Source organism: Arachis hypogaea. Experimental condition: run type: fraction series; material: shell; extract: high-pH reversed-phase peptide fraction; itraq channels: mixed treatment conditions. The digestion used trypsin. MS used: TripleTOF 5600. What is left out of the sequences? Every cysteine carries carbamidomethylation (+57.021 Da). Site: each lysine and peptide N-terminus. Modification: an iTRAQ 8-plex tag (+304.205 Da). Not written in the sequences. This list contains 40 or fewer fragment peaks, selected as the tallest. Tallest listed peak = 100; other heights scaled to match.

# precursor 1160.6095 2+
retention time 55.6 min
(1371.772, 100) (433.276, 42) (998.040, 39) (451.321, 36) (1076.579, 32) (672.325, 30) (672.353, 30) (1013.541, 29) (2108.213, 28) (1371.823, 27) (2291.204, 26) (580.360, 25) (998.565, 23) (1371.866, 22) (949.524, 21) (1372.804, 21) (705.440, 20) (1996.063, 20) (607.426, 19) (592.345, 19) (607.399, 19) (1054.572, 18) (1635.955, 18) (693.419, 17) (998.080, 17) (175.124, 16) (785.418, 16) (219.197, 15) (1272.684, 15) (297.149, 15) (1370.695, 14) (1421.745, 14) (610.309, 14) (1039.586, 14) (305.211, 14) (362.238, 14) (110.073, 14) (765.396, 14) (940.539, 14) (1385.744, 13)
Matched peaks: 672.33: y6; 785.42: y7 +L; 1013.54: y9 +DI; 1370.70: y12 +LED; 433.28: b1 +Q; 693.42: b3 +FI
Proposed peptide: QFIQELEDDILPAEAER
Confidence: 0.90
Alternatives: none found
PTMs: only the fixed ones | Mass error: +6.2 ppm | Intensity explained: 16% | Bond coverage: 6 of 16 | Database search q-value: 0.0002 | Precursor neutral mass: 2319.204 Da | Order not shown by the fragments: F2-I3, Q4-E5, L6-D8, D9-I10, P12-R17